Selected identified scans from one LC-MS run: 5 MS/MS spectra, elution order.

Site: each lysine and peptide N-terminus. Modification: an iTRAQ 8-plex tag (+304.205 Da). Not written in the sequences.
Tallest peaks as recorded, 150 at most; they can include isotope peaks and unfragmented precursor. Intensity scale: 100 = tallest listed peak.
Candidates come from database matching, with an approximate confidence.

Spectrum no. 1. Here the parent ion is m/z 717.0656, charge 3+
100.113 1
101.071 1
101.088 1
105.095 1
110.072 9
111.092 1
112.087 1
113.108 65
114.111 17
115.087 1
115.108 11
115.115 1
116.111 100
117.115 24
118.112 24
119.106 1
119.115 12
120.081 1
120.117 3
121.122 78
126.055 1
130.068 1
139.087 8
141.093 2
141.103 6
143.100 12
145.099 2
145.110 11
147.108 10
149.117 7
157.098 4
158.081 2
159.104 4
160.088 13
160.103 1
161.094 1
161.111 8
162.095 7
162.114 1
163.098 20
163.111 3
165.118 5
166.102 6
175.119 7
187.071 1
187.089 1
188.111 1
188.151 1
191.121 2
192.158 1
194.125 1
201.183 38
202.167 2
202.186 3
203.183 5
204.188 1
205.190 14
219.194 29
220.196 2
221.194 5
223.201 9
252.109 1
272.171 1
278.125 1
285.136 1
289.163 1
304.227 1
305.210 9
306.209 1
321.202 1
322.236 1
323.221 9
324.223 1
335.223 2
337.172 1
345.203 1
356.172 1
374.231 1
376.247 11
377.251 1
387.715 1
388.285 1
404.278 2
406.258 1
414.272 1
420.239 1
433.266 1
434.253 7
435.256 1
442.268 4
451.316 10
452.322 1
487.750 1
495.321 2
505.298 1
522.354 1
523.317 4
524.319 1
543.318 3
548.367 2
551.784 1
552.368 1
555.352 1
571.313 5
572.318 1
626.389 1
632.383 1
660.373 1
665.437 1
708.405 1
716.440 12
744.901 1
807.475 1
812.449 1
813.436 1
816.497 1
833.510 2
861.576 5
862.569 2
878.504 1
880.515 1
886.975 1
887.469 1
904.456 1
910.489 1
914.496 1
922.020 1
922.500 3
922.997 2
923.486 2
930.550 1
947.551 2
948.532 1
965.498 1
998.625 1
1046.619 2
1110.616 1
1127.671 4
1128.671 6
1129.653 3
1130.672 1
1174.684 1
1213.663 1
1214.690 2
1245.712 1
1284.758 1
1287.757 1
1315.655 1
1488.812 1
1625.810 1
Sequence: AFHNEAQVNPERK via the M+1 peak (highly likely)
Assigned peaks: 101.071 = immonium Q, 110.072 = immonium H, 112.087 = immonium R-NH3, 113.108 = reporter ion, 114.111 = reporter ion, 115.108 = reporter ion, 115.115 = reporter ion, 116.111 = reporter ion, 117.115 = reporter ion, 118.112 = reporter ion, 119.106 = reporter ion, 119.115 = reporter ion, 120.117 = reporter ion, 121.122 = reporter ion, 305.210 = cleaved tag, 376.247 = b1+, 377.251 = b1+ M+1, 387.715 = b4++, 451.316 = y1+, 452.322 = y1+ M+1, 487.750 = b6++, 495.321 = a2+, 505.298 = b2-H2O+, 523.317 = b2+, 524.319 = b2+ M+1, 551.784 = b7++, 632.383 = a3+, 660.373 = b3+, 744.901 = y10++, 813.436 = y11++, 816.497 = y4-NH3+, 833.510 = y4+, 886.975 = y12++, 887.469 = y12++ M+1, 947.551 = y5+, 1046.619 = y6+, 1174.684 = y7+, 1245.712 = y8+, 1315.655 = b9+, 1488.812 = y10+

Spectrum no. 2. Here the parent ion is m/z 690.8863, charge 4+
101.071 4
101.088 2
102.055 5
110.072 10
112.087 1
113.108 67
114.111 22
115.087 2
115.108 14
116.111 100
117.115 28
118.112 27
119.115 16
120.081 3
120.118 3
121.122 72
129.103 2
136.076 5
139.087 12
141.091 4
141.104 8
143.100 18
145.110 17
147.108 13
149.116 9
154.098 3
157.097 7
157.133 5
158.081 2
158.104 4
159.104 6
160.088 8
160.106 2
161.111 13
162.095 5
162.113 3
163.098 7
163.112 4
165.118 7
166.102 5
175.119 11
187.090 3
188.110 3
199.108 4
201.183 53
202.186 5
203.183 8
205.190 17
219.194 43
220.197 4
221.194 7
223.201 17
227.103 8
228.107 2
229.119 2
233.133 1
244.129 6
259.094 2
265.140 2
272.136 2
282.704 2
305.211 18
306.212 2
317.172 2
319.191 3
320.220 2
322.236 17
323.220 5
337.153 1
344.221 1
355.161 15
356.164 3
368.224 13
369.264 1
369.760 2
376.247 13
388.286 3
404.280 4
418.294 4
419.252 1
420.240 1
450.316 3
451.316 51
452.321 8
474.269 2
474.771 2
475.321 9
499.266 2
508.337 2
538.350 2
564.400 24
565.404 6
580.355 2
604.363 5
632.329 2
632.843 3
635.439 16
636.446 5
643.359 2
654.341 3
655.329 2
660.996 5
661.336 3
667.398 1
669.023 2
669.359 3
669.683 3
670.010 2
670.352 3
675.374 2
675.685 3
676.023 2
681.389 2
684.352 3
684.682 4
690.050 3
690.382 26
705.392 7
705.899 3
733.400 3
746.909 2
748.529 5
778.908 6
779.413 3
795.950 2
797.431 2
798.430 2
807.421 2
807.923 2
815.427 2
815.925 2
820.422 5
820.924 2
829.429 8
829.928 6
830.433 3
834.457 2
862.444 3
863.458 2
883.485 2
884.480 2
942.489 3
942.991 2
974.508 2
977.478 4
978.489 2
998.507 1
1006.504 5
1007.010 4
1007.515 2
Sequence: AVEEEDKM(+15.99)TPEQLAIK via the M+1 peak (almost certain)
Assigned peaks: 101.071 = immonium Q, 102.055 = immonium E, 113.108 = reporter ion, 114.111 = reporter ion, 115.108 = reporter ion, 116.111 = reporter ion, 117.115 = reporter ion, 118.112 = reporter ion, 119.115 = reporter ion, 120.118 = reporter ion, 121.122 = reporter ion, 282.704 = y2++, 305.211 = cleaved tag, 306.212 = cleaved tag M+1, 337.153 = internal-PEQ-H2O, 355.161 = internal-PEQ, 356.164 = internal-PEQ M+1, 376.247 = b1+, 451.316 = y1+, 452.321 = y1+ M+1, 475.321 = b2+, 564.400 = y2+, 565.404 = y2+ M+1, 604.363 = b3+, 635.439 = y3+, 636.446 = y3+ M+1, 681.389 = internal-KM(+15.99)T, 705.392 = b7++, 705.899 = b7++ M+1, 733.400 = b4+, 748.529 = y4+, 778.908 = b8++, 779.413 = b8++ M+1, 820.422 = b9-H2O++, 820.924 = b9-H2O++ M+1, 829.429 = b9++, 829.928 = b9++ M+1, 830.433 = b9++ M+2, 862.444 = b5+, 942.489 = b11++, 942.991 = b11++ M+1, 977.478 = b6+, 978.489 = b6+ M+1, 1006.504 = b12++, 1007.010 = b12++ M+1, 1007.515 = b12++ M+2

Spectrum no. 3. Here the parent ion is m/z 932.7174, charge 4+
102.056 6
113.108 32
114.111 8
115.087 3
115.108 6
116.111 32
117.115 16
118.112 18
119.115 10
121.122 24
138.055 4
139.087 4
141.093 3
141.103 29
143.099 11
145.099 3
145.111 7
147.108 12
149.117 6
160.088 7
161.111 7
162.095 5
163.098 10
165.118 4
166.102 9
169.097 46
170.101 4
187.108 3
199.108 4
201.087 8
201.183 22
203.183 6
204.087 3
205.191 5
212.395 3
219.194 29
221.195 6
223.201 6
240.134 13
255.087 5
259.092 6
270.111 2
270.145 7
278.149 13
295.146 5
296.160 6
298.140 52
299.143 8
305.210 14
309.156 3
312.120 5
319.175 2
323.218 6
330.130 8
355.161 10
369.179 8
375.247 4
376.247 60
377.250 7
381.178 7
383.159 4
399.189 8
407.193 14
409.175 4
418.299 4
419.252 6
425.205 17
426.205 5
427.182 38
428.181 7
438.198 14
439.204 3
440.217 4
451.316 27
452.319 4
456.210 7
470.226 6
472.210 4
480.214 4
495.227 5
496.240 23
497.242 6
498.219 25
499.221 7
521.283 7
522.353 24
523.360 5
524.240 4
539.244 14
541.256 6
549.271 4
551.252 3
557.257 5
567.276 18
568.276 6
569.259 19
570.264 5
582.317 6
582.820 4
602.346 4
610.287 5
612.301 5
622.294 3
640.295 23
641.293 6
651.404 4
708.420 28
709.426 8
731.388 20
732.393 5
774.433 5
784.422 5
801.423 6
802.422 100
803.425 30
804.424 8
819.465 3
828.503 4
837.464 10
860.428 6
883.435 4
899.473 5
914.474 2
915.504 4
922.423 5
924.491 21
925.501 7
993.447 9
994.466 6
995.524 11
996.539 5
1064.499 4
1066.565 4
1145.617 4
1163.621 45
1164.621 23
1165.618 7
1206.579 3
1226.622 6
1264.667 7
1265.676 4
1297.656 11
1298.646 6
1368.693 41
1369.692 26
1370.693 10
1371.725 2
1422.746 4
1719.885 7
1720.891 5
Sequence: APEEAPPTEAAPAEEAAAPAEGTTPAASEGEAK via the M+1 peak (almost certain)
Assigned peaks: 102.056 = immonium E, 113.108 = reporter ion, 114.111 = reporter ion, 115.108 = reporter ion, 116.111 = reporter ion, 117.115 = reporter ion, 118.112 = reporter ion, 119.115 = reporter ion, 121.122 = reporter ion, 240.134 = internal-AAP, 270.145 = internal-TPA, 278.149 = internal-PPT-H2O, 296.160 = internal-PPT, 298.140 = internal-EAP, 299.143 = internal-EAP M+1, 305.210 = cleaved tag, 312.120 = internal-EEA-H2O, 330.130 = internal-EEA, 355.161 = internal-PAEG, 369.179 = internal-EAAP, 376.247 = b1+, 377.250 = b1+ M+1, 399.189 = internal-PTEA, 425.205 = internal-PPTE, 426.205 = internal-PPTE M+1, 427.182 = internal-PEEA, 451.316 = y1+, 452.319 = y1+ M+1, 456.210 = internal-PAEGT, 470.226 = internal-PTEAA, 496.240 = internal-PPTEA, 497.242 = internal-PPTEA M+1, 498.219 = internal-PAEEA, 499.221 = internal-PAEEA M+1, 522.353 = y2+, 523.360 = y2+ M+1, 557.257 = internal-PAEGTT, 567.276 = internal-PPTEAA, 568.276 = internal-PPTEAA M+1, 569.259 = internal-PAEEAA, 570.264 = internal-PAEEAA M+1, 582.317 = y9++, 582.820 = y9++ M+1, 602.346 = b3+, 651.404 = y3+, 708.420 = y4+, 709.426 = y4+ M+1, 731.388 = b4+, 732.393 = b4+ M+1, 774.433 = a5+, 784.422 = b5-H2O+, 802.422 = b5+, 803.425 = b5+ M+1, 804.424 = b5+ M+2, 819.465 = y5-H2O+, 837.464 = y5+, 860.428 = y15++, 899.473 = b6+, 924.491 = y6+, 925.501 = y6+ M+1, 995.524 = y7+, 1066.565 = y8+, 1145.617 = y9-H2O+, 1163.621 = y9+, 1164.621 = y9+ M+1, 1165.618 = y9+ M+2, 1206.579 = y23-H2O++, 1226.622 = b9+, 1264.667 = y10+, 1265.676 = y10+ M+1, 1297.656 = b10+, 1368.693 = b11+, 1369.692 = b11+ M+1, 1370.693 = b11+ M+2, 1422.746 = y12+, 1719.885 = y15+, 1720.891 = y15+ M+1

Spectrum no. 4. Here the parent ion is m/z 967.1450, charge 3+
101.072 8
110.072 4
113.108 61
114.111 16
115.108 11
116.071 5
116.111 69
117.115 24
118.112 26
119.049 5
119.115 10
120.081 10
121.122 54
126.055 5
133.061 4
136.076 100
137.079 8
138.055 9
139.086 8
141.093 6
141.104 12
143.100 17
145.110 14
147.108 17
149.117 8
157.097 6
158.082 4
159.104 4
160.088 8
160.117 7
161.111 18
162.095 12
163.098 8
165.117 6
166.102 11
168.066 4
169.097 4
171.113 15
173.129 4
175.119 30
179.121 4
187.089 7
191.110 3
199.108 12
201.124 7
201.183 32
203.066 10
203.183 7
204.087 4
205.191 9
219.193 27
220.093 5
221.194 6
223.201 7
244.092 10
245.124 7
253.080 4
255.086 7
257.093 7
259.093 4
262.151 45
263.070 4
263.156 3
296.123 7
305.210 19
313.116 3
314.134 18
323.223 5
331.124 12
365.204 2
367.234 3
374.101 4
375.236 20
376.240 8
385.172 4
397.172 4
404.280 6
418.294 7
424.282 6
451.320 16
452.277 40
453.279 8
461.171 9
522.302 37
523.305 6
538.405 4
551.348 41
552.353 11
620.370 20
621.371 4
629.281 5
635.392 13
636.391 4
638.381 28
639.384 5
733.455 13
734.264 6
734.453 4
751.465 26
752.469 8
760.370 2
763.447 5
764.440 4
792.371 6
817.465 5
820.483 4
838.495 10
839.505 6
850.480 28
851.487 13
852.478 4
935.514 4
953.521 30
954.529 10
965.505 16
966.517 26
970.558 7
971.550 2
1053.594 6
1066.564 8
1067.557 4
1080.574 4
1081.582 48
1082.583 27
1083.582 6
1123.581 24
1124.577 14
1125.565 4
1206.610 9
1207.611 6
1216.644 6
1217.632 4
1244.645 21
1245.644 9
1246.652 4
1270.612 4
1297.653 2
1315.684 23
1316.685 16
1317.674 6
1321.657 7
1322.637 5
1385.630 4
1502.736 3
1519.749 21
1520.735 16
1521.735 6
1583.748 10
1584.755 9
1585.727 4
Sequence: FVSISDQYAPTDM(+15.99)GTDSQIFISR via the M+1 peak (almost certain)
Assigned peaks: 101.072 = immonium Q, 113.108 = reporter ion, 114.111 = reporter ion, 115.108 = reporter ion, 116.111 = reporter ion, 117.115 = reporter ion, 118.112 = reporter ion, 119.115 = reporter ion, 121.122 = reporter ion, 136.076 = immonium Y, 137.079 = immonium Y M+1, 141.104 = internal-AP-CO, 169.097 = internal-AP, 171.113 = internal-PT-CO, 173.129 = internal-SI-CO, 175.119 = y1+, 199.108 = internal-PT, 201.124 = internal-SI, 203.066 = internal-SD, 244.092 = internal-DQ, 245.124 = y2-NH3+, 262.151 = y2+, 263.070 = internal-DM(+15.99), 263.156 = y2+ M+1, 296.123 = internal-PTD-H2O, 305.210 = cleaved tag, 313.116 = internal-SDQ-H2O, 314.134 = internal-PTD, 331.124 = internal-SDQ, 375.236 = y3+, 376.240 = y3+ M+1, 385.172 = internal-APTD, 424.282 = a1+, 452.277 = b1+, 453.279 = b1+ M+1, 461.171 = internal-PTDM(+15.99), 522.302 = y4+, 523.305 = y4+ M+1, 551.348 = b2+, 552.353 = b2+ M+1, 620.370 = b3-H2O+, 621.371 = b3-H2O+ M+1, 635.392 = y5+, 636.391 = y5+ M+1, 638.381 = b3+, 639.384 = b3+ M+1, 733.455 = b4-H2O+, 734.453 = b4-H2O+ M+1, 751.465 = b4+, 752.469 = b4+ M+1, 760.370 = y14-CH4SO++, 763.447 = y6+, 792.371 = y14++, 820.483 = b5-H2O+, 838.495 = b5+, 839.505 = b5+ M+1, 850.480 = y7+, 851.487 = y7+ M+1, 935.514 = b6-H2O+, 953.521 = b6+, 954.529 = b6+ M+1, 965.505 = y8+, 966.517 = y8+ M+1, 1053.594 = a7+, 1066.564 = y9+, 1081.582 = b7+, 1082.583 = b7+ M+1, 1083.582 = b7+ M+2, 1123.581 = y10+, 1124.577 = y10+ M+1, 1206.610 = y11-CH4SO+, 1207.611 = y11-CH4SO+ M+1, 1216.644 = a8+, 1244.645 = b8+, 1245.644 = b8+ M+1, 1246.652 = b8+ M+2, 1270.612 = y11+, 1315.684 = b9+, 1316.685 = b9+ M+1, 1385.630 = y12+, 1583.748 = y14+, 1584.755 = y14+ M+1

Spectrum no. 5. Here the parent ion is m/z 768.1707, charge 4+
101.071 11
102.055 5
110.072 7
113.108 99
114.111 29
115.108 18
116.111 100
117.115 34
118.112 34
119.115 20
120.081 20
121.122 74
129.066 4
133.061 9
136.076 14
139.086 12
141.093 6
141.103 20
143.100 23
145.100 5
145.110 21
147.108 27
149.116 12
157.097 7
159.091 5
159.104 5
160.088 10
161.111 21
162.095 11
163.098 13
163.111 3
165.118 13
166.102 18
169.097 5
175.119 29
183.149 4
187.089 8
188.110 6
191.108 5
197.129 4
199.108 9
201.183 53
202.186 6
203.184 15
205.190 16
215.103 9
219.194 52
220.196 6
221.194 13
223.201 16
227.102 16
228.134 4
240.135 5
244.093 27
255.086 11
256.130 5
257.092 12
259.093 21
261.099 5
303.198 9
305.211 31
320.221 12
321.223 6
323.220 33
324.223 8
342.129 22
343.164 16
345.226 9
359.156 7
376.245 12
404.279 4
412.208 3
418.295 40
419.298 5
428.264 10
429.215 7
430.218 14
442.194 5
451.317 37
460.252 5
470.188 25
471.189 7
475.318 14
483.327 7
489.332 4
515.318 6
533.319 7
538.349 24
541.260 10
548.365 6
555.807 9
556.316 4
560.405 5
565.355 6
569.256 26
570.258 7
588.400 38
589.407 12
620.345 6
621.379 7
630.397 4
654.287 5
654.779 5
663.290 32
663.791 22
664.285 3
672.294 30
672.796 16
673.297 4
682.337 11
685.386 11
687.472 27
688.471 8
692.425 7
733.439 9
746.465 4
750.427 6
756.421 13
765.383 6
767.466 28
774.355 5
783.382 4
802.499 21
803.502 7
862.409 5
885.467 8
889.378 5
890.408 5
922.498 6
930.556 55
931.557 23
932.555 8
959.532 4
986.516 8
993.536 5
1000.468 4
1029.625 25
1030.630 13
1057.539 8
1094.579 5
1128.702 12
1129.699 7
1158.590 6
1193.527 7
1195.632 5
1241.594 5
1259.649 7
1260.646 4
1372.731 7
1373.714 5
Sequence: IGLVDQVVPEDQVLTTATEAM(+15.99)SK via the M+1 peak (highly likely)
Assigned peaks: 101.071 = immonium Q, 102.055 = immonium E, 113.108 = reporter ion, 114.111 = reporter ion, 115.108 = reporter ion, 116.111 = reporter ion, 117.115 = reporter ion, 118.112 = reporter ion, 119.115 = reporter ion, 121.122 = reporter ion, 305.211 = cleaved tag, 342.129 = internal-PED, 343.164 = internal-VDQ, 418.295 = b1+, 419.298 = b1+ M+1, 451.317 = y1+, 470.188 = internal-PEDQ, 471.189 = internal-PEDQ M+1, 475.318 = b2+, 538.349 = y2+, 560.405 = a3+, 569.256 = internal-PEDQV, 570.258 = internal-PEDQV M+1, 588.400 = b3+, 589.407 = b3+ M+1, 682.337 = internal-PEDQVL, 685.386 = y3+, 687.472 = b4+, 688.471 = b4+ M+1, 692.425 = y4-CH4SO+, 756.421 = y4+, 802.499 = b5+, 803.502 = b5+ M+1, 885.467 = y5+, 930.556 = b6+, 931.557 = b6+ M+1, 932.555 = b6+ M+2, 986.516 = y6+, 1029.625 = b7+, 1030.630 = b7+ M+1, 1057.539 = y7+, 1128.702 = b8+, 1129.699 = b8+ M+1, 1158.590 = y8+, 1259.649 = y9+, 1260.646 = y9+ M+1, 1372.731 = y10+

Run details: This sample is of Acanthochromis polyacanthus origin. The study examines how elevated CO2 (short-term, long-term developmental and inter-generational exposure) affects the brain proteome of 5-week-old juvenile spiny damselfish whose parents were either behaviourally sensitive or tolerant to elevated CO2. Pools of three brains per treatment and parental phenotype were labelled with iTRAQ 8-plex, giving two experiments (two family lines) each mixing four CO2 treatments for two parental phenotypes. Recorded for this sample: material: whole brain; time: juvenile, 5 weeks old; extract: protein, tryptic peptides, SCX fractionated; mixed channels: control and elevated CO2 (short-term, long-term, inter-generational) for sensitive and tolerant parental phenotypes. The proteins underwent trypsin digestion. Measured on Q Exactive HF.